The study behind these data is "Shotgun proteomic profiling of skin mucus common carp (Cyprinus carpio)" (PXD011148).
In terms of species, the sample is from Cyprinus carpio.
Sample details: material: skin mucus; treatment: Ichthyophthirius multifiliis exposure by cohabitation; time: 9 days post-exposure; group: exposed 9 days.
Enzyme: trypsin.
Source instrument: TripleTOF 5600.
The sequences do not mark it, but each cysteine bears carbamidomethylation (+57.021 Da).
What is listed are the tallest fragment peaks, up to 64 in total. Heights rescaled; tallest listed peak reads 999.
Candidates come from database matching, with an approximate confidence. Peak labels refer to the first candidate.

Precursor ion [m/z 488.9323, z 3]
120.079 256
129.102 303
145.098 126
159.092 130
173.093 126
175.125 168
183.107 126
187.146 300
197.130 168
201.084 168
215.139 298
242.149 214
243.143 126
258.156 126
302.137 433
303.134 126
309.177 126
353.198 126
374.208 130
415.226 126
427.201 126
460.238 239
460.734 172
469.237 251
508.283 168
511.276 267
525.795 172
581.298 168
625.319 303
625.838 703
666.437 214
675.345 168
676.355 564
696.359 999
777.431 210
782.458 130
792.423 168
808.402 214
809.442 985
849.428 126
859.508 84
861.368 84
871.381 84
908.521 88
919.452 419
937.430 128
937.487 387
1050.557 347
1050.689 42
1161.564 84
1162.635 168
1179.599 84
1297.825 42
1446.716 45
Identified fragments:
145.098	internal-TA-CO
173.093	internal-TA
187.146	a2
197.130	b2-H2O
215.139	b2
242.149	internal-IQ
302.137	internal-TAE
374.208	y4
415.226	b4
460.734	y9-NH3²⁺
511.276	y5
525.795	y10²⁺
625.319	y6
625.838	y12²⁺
676.355	y13²⁺
696.359	y7
792.423	y8-NH3
809.442	y8
937.487	y9
Candidate peptides:
* ITAEIQLANHGAAR (99%)
Matched intensity: 55% | Bonds covered: 9 of 13 | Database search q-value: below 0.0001 | Precursor neutral mass: 1463.775 Da